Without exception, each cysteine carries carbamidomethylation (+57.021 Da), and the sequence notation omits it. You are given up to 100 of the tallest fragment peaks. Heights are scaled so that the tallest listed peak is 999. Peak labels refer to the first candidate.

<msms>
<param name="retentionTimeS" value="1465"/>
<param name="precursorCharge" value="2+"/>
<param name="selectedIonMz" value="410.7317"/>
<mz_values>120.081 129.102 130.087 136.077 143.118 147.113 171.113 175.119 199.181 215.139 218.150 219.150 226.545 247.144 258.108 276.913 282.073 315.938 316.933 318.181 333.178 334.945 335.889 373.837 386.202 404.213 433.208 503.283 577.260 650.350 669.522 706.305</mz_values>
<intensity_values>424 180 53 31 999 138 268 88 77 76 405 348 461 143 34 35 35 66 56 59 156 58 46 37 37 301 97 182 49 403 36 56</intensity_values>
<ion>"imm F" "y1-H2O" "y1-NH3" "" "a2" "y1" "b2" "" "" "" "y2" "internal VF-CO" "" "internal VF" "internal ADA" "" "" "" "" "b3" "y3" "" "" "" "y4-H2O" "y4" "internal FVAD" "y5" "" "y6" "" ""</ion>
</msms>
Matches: {"AVFVADAK": 0.99}
Calculated monoisotopic mass: 819.4491 Da
Explained intensity: 78%
Cleavages seen: 6 of 7
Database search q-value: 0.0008
Precursor neutral mass: 819.449 Da
Order taken from the database: A1-V2

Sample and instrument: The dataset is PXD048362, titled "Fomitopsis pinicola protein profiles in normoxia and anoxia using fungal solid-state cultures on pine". This one is from Fomitopsis pinicola. Digestion of the proteins employed trypsin. Acquisition instrument: Orbitrap Exploris 480.